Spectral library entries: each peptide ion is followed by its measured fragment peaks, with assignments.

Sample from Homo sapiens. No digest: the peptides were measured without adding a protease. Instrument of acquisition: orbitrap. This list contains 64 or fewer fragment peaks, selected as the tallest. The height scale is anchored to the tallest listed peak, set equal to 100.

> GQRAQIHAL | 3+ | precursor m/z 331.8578
75.056=17.2
84.045=18.9 [imm(Q-NH3)]
84.081=17.2
86.097=95.6 [imm(L/I)]
110.072=100.0 [imm(H)]
112.087=5.0 [imm(R-NH3)]
120.081=34.9
129.066=8.6
129.102=25.1
132.102=25.0 [y1]
136.075=5.6
139.124=24.1
140.574=5.5
143.155=12.2
163.084=7.2 [b3-NH3^2]
169.061=9.2 [b2-NH3]
171.597=9.6 [b3^2]
186.087=5.5 [b2]
203.139=18.1 [y2]
207.116=5.4 [b4^2]
209.103=11.7
218.547=6.0
234.123=5.7
251.150=15.5
268.141=7.8
314.832=8.0
322.187=8.6 [y3-H2O]
339.186=6.2
340.199=17.3 [y3]
342.188=10.3 [b3]
356.204=9.2 [internal-QRA]
362.181=8.0
365.195=20.3
371.212=8.9
375.197=5.8
385.207=7.7
386.197=5.0
387.703=6.7 [b7-NH3^2]
403.719=5.8
427.750=7.5
441.292=5.3
453.280=7.8 [y4]
469.288=12.8 [internal-RAQI]
552.323=6.4
564.311=7.2 [y5-NH3]
578.349=17.2
580.322=16.6
597.344=7.2
603.293=5.5
606.346=29.9
620.316=9.3
672.356=21.3
689.382=34.7
700.352=23.8
717.376=51.7
746.403=22.5
757.376=18.1
763.427=15.5
788.414=14.5
808.476=15.7 [y7]
865.429=8.5
902.480=17.3
919.509=28.6 [y8-NH3]
959.500=10.8
Estimated confidence: 99%